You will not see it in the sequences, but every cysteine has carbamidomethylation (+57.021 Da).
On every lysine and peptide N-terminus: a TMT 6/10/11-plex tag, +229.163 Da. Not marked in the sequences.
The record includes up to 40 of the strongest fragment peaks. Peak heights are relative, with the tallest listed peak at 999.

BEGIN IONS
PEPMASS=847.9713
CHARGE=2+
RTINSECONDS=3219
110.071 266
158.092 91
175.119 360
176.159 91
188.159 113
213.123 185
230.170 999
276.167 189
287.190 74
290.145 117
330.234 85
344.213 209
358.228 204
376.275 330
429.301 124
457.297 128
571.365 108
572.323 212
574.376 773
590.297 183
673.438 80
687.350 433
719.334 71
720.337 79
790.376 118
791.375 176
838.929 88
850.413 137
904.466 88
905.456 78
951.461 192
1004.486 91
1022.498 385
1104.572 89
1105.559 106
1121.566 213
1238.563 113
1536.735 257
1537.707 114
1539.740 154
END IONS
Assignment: GAVDDYTAVPTK
Certainty: confident
PTMs: only the fixed ones
Elemental formula: C70[13C]8H125N15[15N]2O24
Share of listed intensity explained: 56%
Cleavages seen: 10 of 11
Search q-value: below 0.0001
Measured neutral mass: 1693.928 Da
Order not fixed by the main ion series: P10-T11
Interpreted peaks: 230.170 = whole tag | 574.376 = y3 | 687.350 = b5 | 1022.498 = b8 | 376.275 = y1 | 1121.566 = b9 | 572.323 = b4 | 358.228 = b2 | 951.461 = b7 | 850.413 = b6 | 457.297 = b3 | 429.301 = a3 | 1004.486 = b8-H2O | 330.234 = a2 | 673.438 = y4 | 287.190 = b1

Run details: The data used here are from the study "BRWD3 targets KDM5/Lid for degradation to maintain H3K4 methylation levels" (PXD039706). The material is from Drosophila melanogaster. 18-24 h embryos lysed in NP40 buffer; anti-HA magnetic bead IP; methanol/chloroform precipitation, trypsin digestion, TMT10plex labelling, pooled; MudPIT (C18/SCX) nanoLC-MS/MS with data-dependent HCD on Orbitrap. Recorded for this sample: material: embryos; time: 18-24 h after egg laying; extract: anti-HA immunoprecipitation; mixed conditions: BRWD3-HA IP and Oregon-R control IP, 3 replicates each. The protein sample was treated with trypsin for digestion. The spectra come from Orbitrap Fusion, and fragmentation was by HCD.